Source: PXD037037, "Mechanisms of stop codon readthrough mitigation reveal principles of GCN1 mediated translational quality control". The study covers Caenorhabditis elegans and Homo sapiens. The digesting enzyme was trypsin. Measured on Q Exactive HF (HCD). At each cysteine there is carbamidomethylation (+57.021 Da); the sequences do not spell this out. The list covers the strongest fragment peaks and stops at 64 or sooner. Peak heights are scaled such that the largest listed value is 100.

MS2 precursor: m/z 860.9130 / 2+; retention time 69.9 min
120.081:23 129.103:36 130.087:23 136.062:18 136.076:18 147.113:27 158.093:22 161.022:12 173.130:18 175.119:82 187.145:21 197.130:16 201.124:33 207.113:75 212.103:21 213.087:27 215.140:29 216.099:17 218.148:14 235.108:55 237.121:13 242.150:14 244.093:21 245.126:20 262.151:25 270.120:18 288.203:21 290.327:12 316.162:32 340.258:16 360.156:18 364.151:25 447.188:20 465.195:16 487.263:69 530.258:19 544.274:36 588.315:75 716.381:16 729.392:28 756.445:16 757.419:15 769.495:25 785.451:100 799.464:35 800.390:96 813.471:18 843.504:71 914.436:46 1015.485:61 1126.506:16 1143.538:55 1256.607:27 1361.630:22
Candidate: SFETLQTNPDTPSQR (99%)
Molecular formula: C72H113N21O28 | Calculated mass: 1719.8064 Da | Error: +2.9 ppm | Backbone bonds with an ion: 10 of 14 | Species: Caenorhabditis elegans | Observed mass: 1719.811 Da | Order taken from the database: S1-F2, P9-D10, P12-Q14
Peak identities: 175.12: y1; 487.26: y4; 588.32: y5; 800.39: y7; 914.44: y8; 1015.49: y9; 1143.54: y10; 235.11: b2; 364.15: b3; 465.20: b4; 158.09: y1-NH3; 1126.51: y10-NH3; 447.19: b4-H2O; 207.11: a2; 187.15: TL-CO internal; 197.13: TL-H2O internal; 212.10: NP internal; 213.09: PD internal; 215.14: TL internal; 216.10: TN internal; 242.15: LQ internal; 120.08: immonium F